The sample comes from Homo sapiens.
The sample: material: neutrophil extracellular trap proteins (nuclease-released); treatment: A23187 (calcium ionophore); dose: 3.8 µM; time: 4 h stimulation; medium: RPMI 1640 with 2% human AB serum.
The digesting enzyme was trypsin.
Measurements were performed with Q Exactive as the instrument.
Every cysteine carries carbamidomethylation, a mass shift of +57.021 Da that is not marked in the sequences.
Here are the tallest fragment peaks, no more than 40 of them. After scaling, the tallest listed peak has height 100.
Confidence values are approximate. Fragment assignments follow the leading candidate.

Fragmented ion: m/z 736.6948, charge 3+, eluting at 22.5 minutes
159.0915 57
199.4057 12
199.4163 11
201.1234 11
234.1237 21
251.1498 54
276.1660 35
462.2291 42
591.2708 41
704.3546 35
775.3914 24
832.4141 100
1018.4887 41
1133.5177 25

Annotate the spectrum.
276.1660 y2
462.2291 y4
591.2708 y5
704.3546 y6
775.3914 y7
832.4141 y8
1018.4887 y9
1133.5177 y10
251.1498 b2
159.0915 imm W

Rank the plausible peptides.
LHKPENQDIDWGALEGETR (very high, 99%)

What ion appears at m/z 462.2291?
m/z 462.2291: y4, the last 4 residues (GETR), charge 1+.

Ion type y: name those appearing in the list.
y2, y4, y5, y6, y7, y8, y9 and y10.